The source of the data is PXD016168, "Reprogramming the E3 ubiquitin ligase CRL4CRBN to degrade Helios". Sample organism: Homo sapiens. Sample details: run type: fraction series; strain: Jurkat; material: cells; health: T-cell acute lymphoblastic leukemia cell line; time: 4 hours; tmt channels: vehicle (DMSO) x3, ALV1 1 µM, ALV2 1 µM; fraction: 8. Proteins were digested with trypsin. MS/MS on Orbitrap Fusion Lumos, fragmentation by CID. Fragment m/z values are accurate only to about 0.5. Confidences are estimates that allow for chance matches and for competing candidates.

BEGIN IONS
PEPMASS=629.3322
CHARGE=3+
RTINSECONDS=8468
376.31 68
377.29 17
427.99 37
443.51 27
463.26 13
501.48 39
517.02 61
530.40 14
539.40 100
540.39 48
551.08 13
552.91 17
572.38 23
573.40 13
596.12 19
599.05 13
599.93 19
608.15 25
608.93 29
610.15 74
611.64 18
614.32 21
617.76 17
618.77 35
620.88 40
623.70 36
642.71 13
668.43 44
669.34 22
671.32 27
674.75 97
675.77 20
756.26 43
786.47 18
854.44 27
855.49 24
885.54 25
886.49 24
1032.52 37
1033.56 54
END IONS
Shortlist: {"[TMT6plex]-GDGLVDVM[Oxidation]WEYK[TMT6plex]": "99%"}
PTMs: a TMT 6/10/11-plex tag on the N-terminus, oxidation on M8 and a TMT 6/10/11-plex tag on K12
Molecular formula: C80[13C]8H134N16[15N]2O25S
Calculated mass: 1884.9697 Da
Cleavages seen: 8 of 11
Protein's organism: Homo sapiens
Observed mass: 1884.975 Da
Residues whose order the peaks leave open: G1-L4
Ions assigned:
ion	m/z
y1	376.31
y2	539.40
y3	668.43
y4	854.44
y4²⁺	427.99
y5²⁺	501.48
y6²⁺	551.08
b4	572.38
b5	671.32
b6	786.47
b7	885.54
b7²⁺	443.51
b8	1032.52
b8²⁺	517.02
b9²⁺	610.15
b10²⁺	674.75
b11²⁺	756.26
parent-H2O³⁺	623.70
y1 isotope	377.29
y2 isotope	540.39
y3 isotope	669.34